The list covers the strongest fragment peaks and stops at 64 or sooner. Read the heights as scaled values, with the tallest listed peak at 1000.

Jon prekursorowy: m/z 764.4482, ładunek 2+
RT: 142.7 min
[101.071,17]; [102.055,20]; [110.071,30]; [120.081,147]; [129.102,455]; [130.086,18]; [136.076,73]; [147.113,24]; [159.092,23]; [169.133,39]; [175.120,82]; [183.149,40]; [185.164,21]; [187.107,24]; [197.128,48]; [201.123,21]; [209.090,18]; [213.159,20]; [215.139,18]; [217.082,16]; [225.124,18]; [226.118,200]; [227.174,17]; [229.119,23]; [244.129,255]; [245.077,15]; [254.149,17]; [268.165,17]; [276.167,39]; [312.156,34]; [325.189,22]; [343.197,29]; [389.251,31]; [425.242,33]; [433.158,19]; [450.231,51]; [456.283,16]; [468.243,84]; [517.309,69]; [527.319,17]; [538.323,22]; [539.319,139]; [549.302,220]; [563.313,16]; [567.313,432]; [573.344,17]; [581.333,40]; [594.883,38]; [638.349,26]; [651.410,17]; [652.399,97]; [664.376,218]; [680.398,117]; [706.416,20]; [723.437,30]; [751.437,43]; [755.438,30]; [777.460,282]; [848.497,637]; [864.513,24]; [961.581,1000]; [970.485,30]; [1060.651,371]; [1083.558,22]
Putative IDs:
* (-17.03)-QIDKVLALFQLTR: very strong
Molecular formula: C71H118N18O19
Calculated monoisotopic mass: 1526.8821 Da
Intensity explained: 78%
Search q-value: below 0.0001
Source protein: Hexokinase HKDC1 (Hkdc1, Q91W97)
Position in protein: 469-481
Taxon: Mus musculus
Peak labels: y8 961.58, y7 848.50, b5 567.31, y9 1060.65, y6 777.46, int DK 244.13, b5-H2O 549.30, y5 664.38, F immonium 120.08, a5 539.32, b6 680.40, a6 652.40, b4 468.24, y1 175.12, y4 517.31, b4-H2O 450.23, a2 197.13, b7 751.44, y2 276.17, y10²⁺ 594.88, a3 312.16, y3 389.25, a7 723.44, precursor-H2O²⁺ 755.44, int DKV 343.20, b8 864.51, int ID 229.12, int ID-CO 201.12, int VL-CO 185.16, int VL 213.16, b2 225.12, int LT 215.14, Q immonium 101.07, int IDKV 456.28

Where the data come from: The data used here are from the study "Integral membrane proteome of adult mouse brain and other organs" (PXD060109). This sample is of Mus musculus origin. Sample conditions: genotype: wild type; material: intestine; extract: integral membrane fraction (carbonate-extracted); time: adult. Cleaved with trypsin.